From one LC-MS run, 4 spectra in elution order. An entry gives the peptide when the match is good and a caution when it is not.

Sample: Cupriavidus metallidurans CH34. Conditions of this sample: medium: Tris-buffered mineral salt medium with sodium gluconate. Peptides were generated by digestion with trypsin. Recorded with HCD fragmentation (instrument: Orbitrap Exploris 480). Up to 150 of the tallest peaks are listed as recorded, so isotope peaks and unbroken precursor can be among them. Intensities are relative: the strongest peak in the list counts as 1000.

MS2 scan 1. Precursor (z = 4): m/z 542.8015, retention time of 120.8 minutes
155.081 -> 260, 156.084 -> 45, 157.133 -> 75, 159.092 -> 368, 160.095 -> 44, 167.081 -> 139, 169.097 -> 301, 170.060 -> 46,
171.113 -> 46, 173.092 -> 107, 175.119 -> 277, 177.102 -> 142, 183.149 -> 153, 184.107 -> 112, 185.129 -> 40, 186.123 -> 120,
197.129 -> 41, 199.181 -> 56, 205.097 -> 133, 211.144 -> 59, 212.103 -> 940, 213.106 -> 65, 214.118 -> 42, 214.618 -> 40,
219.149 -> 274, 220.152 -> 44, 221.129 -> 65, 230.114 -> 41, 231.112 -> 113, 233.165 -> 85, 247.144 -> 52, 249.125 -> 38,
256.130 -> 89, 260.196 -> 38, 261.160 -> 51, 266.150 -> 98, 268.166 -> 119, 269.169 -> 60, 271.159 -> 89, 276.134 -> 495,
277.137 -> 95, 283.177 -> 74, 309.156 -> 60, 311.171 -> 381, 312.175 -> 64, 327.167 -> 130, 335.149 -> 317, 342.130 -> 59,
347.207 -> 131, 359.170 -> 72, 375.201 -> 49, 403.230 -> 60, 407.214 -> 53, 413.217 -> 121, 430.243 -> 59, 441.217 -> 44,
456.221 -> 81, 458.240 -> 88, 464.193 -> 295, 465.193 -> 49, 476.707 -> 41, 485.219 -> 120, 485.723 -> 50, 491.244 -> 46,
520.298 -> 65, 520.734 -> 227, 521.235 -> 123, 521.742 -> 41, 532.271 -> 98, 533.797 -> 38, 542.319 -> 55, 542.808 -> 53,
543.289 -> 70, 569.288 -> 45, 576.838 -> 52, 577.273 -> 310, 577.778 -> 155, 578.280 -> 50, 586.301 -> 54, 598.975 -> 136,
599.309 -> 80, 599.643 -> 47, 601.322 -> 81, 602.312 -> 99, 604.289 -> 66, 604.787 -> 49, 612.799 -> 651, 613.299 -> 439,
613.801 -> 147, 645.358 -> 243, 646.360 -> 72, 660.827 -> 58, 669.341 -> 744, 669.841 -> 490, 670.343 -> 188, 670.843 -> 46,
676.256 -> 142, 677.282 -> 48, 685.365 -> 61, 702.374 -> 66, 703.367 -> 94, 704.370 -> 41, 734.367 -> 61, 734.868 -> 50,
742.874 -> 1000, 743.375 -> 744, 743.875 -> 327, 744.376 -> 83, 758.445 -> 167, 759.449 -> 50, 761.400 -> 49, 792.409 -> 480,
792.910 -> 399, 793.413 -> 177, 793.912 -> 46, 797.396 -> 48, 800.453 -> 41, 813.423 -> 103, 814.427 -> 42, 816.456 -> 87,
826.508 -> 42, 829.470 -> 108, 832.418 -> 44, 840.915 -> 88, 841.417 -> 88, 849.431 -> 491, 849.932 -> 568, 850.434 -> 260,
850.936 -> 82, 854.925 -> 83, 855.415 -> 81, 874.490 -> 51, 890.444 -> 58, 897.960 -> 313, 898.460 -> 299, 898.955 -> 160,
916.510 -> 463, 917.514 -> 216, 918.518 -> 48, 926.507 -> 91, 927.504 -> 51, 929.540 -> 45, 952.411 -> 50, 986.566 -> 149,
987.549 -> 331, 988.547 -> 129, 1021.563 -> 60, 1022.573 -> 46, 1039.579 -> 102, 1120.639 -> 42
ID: TAWPIAGATFILLHK[Carbamidomethyl]TQDK
Chance of being right: 25%
Other possibilities: TAWPIAGATFILLH[Carbamidomethyl]KTQDK (prob. 15%); none of these (prob. 60%)
Too few site-determining ions to place the modification firmly.
Peak annotations for the leading candidate: 159.092 = W immonium, 155.081 = b2-H2O, 347.207 = y8³⁺, 173.092 = b2, 813.423 = y6, 1039.579 = y8, 926.507 = y7, 456.221 = b4, 359.170 = b3, 520.298 = y8²⁺, 1021.563 = y8-H2O, 407.214 = y6²⁺, 576.838 = y9²⁺, 927.504 = y7 isotope, 1022.573 = y8-H2O isotope, 491.244 = y4, 156.084 = b2-H2O isotope, 160.095 = W immonium isotope, 814.427 = y6 isotope, 800.453 = y14²⁺

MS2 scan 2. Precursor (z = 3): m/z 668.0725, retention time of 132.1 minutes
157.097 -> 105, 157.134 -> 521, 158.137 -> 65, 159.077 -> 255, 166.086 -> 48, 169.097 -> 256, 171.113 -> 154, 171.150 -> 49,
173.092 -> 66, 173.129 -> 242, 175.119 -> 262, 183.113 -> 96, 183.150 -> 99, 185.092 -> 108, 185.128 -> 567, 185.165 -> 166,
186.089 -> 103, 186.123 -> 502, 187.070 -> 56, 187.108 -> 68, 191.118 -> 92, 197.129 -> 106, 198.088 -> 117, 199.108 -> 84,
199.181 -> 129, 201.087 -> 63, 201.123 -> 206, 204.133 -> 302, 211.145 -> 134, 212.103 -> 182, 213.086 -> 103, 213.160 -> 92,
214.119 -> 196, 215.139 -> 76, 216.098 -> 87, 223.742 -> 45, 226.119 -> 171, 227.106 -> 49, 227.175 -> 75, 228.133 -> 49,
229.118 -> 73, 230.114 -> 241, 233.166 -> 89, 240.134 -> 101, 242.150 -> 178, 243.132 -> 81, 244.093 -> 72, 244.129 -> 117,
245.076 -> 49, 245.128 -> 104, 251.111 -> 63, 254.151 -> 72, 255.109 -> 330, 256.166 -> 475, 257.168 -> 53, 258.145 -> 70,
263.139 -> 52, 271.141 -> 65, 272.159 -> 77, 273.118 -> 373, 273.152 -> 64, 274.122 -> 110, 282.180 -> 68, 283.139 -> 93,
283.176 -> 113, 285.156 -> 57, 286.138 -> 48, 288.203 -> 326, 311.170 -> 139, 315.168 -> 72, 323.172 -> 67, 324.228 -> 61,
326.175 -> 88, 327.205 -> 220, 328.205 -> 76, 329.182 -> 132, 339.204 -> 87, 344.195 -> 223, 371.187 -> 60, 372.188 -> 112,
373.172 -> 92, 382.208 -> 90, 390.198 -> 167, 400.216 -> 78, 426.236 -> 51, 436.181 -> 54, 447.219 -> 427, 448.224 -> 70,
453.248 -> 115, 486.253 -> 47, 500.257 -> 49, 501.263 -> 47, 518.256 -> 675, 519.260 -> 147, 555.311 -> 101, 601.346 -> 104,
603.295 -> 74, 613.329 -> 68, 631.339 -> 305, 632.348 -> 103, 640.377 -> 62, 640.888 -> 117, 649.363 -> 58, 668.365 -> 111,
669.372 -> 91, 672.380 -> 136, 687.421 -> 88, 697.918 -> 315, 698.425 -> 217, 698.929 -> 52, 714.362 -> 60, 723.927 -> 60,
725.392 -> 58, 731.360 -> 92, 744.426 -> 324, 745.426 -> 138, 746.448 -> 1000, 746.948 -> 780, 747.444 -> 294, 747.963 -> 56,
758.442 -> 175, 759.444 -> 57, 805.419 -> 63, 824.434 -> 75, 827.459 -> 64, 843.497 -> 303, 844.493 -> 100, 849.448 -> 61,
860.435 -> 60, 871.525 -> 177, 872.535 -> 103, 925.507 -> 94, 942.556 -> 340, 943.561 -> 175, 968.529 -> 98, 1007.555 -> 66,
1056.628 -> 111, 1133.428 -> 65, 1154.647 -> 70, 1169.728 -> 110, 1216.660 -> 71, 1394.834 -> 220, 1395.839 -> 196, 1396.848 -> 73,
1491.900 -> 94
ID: ALAALAPPQLK[Carbamidomethyl]LEIVEIR
Chance of being right: 75%
Other possibilities: none of these (prob. 25%)
Peak annotations: 746.448 = y12²⁺, 746.948 = y12²⁺ isotope, 185.128 = b2, 157.134 = a2, 256.166 = b3, 288.203 = y2, 697.918 = y11²⁺, 747.444 = y12²⁺ 2nd isotope, 175.119 = y1, 327.205 = b4, 1394.834 = y11, 698.425 = y11²⁺ isotope, 1395.839 = y11 isotope, 871.525 = y7, 758.442 = y6, 640.888 = y10-NH3²⁺, 1169.728 = y9, 872.535 = y7 isotope, 1491.900 = y12, 339.204 = int(PQL), 400.216 = y3-NH3, 328.205 = b4 isotope, 1396.848 = y11 2nd isotope, 282.180 = int(LAP), 323.172 = int(PPQ), 158.137 = a2 isotope, 759.444 = y6 isotope, 257.168 = b3 isotope, 698.929 = y11²⁺ 2nd isotope

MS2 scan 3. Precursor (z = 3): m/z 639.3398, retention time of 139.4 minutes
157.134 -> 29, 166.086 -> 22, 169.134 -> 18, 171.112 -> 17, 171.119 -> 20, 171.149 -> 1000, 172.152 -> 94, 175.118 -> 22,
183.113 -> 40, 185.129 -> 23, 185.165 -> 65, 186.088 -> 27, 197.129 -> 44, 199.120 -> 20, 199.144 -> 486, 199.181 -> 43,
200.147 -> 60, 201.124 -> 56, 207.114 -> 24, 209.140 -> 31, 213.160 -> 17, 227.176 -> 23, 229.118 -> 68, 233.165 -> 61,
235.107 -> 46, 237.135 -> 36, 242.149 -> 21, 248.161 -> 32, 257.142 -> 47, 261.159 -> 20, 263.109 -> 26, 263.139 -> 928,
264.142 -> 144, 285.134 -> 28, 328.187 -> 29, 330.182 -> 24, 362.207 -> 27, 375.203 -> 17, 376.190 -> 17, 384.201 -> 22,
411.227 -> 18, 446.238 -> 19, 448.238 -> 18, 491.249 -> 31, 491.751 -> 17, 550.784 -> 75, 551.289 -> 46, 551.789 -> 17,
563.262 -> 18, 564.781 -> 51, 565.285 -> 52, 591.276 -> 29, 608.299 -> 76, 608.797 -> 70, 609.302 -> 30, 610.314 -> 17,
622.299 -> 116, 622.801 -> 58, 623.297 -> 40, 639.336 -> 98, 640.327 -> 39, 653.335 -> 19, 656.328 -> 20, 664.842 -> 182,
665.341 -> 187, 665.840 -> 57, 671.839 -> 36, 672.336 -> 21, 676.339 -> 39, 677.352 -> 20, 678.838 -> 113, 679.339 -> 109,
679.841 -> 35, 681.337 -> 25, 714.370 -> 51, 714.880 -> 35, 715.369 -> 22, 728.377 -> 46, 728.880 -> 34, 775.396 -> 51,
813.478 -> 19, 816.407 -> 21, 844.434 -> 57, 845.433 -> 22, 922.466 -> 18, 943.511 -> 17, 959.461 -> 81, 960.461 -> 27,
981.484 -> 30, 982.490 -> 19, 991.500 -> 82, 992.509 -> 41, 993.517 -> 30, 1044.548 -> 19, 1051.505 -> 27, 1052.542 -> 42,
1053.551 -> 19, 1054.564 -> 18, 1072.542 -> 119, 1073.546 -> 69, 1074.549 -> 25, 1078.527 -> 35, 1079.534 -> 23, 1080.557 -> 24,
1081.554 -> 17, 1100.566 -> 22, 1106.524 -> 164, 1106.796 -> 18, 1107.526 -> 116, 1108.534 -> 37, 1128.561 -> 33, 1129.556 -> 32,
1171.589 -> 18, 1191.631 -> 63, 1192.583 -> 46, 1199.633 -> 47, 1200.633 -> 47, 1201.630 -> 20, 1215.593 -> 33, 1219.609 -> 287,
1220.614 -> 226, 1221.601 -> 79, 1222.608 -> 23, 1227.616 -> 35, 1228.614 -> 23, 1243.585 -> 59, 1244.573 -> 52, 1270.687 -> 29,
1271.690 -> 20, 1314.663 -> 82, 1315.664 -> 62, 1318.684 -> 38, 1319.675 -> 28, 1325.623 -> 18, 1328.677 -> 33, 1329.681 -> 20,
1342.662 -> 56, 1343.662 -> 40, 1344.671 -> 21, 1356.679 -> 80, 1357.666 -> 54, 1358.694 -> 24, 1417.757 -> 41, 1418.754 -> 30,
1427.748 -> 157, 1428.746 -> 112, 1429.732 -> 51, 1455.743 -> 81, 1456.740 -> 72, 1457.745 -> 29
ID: VVIDFSGRPGLEFHVPF
Chance of being right: 45%
Other possibilities: none of these (prob. 55%)
Peak annotations: 171.149 = a2, 263.139 = y2, 199.144 = b2, 264.142 = y2 isotope, 639.336 = p³⁺, 172.152 = a2 isotope, 200.147 = b2 isotope, 1417.757 = b13, 671.839 = y12²⁺, 1418.754 = b13 isotope, 328.187 = int(VID), 1270.687 = b12, 362.207 = y3, 681.337 = int(PGLEFH), 384.201 = int(FHV), 166.086 = y1, 672.336 = y12²⁺ isotope, 1271.690 = b12 isotope

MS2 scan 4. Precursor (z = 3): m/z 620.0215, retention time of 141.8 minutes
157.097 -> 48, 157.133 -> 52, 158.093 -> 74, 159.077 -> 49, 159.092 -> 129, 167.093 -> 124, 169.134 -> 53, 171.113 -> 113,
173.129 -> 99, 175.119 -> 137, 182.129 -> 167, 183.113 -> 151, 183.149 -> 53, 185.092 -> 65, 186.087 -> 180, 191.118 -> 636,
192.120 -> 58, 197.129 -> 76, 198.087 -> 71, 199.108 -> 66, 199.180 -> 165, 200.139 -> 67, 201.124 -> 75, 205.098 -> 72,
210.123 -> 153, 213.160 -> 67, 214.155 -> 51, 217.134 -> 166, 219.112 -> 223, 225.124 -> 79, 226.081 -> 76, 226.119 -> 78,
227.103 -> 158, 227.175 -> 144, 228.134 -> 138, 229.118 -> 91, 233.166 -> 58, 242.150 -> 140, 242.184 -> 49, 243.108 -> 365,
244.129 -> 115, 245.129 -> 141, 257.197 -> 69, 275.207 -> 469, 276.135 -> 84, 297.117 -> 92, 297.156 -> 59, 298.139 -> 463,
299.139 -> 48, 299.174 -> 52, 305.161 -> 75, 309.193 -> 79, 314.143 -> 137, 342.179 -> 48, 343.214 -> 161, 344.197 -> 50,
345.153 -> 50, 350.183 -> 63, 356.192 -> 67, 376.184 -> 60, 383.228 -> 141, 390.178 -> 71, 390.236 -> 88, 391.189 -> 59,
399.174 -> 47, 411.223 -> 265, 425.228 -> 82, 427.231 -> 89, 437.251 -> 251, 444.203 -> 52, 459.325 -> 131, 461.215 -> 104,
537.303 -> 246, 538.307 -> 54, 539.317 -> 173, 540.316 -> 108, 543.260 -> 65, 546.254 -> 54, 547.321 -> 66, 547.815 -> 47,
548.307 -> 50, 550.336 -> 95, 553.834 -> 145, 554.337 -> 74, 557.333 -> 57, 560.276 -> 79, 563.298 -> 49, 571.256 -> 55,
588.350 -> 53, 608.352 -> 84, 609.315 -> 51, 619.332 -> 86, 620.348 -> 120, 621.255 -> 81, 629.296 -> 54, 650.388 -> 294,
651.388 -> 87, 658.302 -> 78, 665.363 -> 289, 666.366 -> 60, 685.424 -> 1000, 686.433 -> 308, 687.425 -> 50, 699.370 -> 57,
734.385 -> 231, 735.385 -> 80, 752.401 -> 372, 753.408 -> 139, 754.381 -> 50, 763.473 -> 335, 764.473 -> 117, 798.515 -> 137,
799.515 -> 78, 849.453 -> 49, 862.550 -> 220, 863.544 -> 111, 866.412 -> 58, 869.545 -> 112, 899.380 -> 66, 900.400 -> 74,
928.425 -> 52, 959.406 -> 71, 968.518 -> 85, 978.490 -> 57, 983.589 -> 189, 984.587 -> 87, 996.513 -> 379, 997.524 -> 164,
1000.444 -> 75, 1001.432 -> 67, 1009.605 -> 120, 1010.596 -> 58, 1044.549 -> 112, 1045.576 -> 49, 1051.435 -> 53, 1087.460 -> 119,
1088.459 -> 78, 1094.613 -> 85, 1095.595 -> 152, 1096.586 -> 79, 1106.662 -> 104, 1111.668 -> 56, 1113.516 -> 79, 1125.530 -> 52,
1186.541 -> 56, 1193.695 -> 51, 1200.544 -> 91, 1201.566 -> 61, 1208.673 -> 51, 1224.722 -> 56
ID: QVVQLDS[Dehydrated]PFVLLFDKK
Chance of being right: 45%
Other possibilities: QVVQLD[Dehydrated]SPFVLLFDKK (prob. 40%)
Too few site-determining ions to place the modification firmly.
Species: Cupriavidus metallidurans
Peak annotations for the leading candidate: 275.207 = y2, 298.139 = int(LDS[Dehydrated]), 996.513 = b9, 752.401 = b7, 763.473 = y6, 650.388 = y5, 665.363 = b6-H2O, 437.251 = b4-H2O, 537.303 = y4, 734.385 = b7-H2O, 862.550 = y7, 997.524 = b9 isotope, 210.123 = b2-H2O, 1095.595 = b10, 553.834 = y9²⁺, 753.408 = b7 isotope, 228.134 = b2, 1009.605 = y8, 764.473 = y6 isotope, 1106.662 = y9, 550.336 = b5-H2O, 390.236 = y3, 651.388 = y5 isotope, 968.518 = a9, 735.385 = b7-H2O isotope, 309.193 = b3-H2O, 554.337 = y9²⁺ isotope, 257.197 = y2-H2O, 200.139 = a2, 666.366 = b6-H2O isotope, 376.184 = int(LFD), 538.307 = y4 isotope, 588.350 = y10²⁺, 1208.673 = b11, 344.197 = int(PFV), 849.453 = b8